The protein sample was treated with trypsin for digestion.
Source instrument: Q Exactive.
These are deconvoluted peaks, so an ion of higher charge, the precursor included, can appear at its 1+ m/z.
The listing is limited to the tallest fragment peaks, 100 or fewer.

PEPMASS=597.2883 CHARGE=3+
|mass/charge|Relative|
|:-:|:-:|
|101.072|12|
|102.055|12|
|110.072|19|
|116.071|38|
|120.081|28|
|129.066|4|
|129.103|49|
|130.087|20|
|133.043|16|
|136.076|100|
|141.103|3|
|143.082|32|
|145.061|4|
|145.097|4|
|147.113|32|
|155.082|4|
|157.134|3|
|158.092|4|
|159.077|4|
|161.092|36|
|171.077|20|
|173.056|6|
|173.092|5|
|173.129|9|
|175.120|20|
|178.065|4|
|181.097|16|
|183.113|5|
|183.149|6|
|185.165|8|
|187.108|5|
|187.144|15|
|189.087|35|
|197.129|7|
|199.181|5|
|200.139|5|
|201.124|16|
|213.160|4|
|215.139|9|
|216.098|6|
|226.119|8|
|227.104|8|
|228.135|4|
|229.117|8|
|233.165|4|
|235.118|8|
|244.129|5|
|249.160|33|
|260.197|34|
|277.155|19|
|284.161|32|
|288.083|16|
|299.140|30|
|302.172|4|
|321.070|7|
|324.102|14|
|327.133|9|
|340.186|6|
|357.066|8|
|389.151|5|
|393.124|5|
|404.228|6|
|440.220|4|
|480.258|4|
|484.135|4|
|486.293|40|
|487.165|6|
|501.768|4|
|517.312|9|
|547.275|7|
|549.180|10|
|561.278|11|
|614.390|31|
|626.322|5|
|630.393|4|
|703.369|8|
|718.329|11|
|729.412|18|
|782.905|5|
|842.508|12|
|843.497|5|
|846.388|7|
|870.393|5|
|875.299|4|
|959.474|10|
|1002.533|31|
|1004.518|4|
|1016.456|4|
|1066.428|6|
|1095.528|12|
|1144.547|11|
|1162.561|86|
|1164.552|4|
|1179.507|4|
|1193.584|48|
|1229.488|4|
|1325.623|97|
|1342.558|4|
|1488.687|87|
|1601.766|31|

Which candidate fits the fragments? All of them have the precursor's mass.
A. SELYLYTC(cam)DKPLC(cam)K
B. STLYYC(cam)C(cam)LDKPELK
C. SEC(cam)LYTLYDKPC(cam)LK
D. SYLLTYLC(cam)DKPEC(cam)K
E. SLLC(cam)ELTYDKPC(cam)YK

B

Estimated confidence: 0.99
Ion assignments: immonium E (102.055); y1-H2O (129.103); y1-NH3 (130.087); immonium C(cam) (133.043); immonium Y (136.076); y1 (147.113); a2 (161.092); b2-H2O (171.077); int. TL-CO (187.144); b2 (189.087); int. TL-H2O (197.129); int. LD-CO (201.124); int. TL (215.139); int. PE (227.104); int. LD (229.117); int. DK (244.129); int. LY-CO (249.160); y2 (260.197); int. LY (277.155); b3-H2O (284.161); int. YY-CO (299.140); b3 (302.172); int. C(cam)C(cam) (321.070); int. YC(cam) (324.102); int. YY (327.133); int. PEL (340.186); int. C(cam)LD (389.151); int. LYY (440.220); int. YC(cam)C(cam) (484.135); y4 (486.293); int. YYC(cam) (487.165); y8++ (501.768); int. C(cam)C(cam)LD (549.180); y5 (614.390); y6 (729.412); y7 (842.508); y8 (1002.533); y9-H2O (1144.547); y9 (1162.561); y10 (1325.623); y11 (1488.687); y12 (1601.766)